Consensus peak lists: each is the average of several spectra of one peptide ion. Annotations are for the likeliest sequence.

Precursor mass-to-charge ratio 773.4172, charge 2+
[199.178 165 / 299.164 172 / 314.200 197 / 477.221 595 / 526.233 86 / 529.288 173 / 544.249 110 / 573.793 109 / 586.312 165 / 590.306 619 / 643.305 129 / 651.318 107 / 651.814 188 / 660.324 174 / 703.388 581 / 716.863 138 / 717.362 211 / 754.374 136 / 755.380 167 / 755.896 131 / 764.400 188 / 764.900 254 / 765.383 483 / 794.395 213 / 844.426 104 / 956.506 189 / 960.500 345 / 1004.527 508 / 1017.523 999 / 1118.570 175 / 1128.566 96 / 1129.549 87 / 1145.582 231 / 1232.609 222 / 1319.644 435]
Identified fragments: y4 477.221 | y5 +L 590.306 | y6 +L 703.388 | y8 +WA 960.500 | y9 +G 1017.523 | y10 +Q 1145.582 | y11 +S 1232.609 | y12 +S 1319.644 | y12^2+ 660.324 | y13^2+ +L 716.863 | b3 +LLS 314.200 | b5 +SQ 529.288 | b6 +G 586.312 | b9 +WAL 956.506 | y12-18^2+ 651.318 | y12-17^2+ 651.814 | b7-18 754.374 | a2 199.178 | precursor-18^2+ 764.400 | precursor-17^2+ 764.900 | y13^2+ isotope 717.362
Peptide matches:
* LLSSQGWALLSNEK, secure, 99%
Backbone bonds with an ion: 9 of 13

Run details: Material from Zea mays was analysed. Frag. method: CID.